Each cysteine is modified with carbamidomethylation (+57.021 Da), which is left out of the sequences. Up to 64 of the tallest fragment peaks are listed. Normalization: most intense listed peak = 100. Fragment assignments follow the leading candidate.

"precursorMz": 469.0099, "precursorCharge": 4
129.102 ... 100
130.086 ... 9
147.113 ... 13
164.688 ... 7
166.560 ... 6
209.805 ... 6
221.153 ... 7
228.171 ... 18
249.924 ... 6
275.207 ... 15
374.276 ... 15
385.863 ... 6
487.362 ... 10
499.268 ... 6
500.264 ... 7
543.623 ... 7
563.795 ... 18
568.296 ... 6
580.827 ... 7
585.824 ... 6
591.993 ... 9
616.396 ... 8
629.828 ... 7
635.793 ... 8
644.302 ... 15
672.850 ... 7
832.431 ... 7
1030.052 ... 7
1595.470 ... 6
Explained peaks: 129.102: y(1)-H2O | 130.086: y(1)-NH3 | 147.113: y(1) | 228.171: b(2) | 275.207: y(2) | 374.276: y(3) | 487.362: y(4) | 563.795: b(9)²⁺ | 580.827: y(9)²⁺ | 591.993: y(14)³⁺ | 616.396: y(5)
First choice: VKEDQIRQEMEIVKK - very high
Mods: none | Calculated monoisotopic mass: 1872.0139 Da | Error: -1.8 ppm | Matched intensity: 63% | Bond coverage: 9 of 14 | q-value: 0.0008 | Taxon: Trichoplusia ni | Measured neutral mass: 1872.010 Da | Order taken from the database: E3-I6, R7-E9

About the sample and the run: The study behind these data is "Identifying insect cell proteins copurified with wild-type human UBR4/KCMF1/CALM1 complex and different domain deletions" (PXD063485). Sample source (organism): Trichoplusia ni. The sample: strain: High Five cells; material: purified recombinant human UBR4/KCMF1/CALM1 complex with copurified insect proteins; extract: HisTrap affinity and size-exclusion purification. Protease for the digest: trypsin. Data were collected with HCD fragmentation on Orbitrap Exploris 480.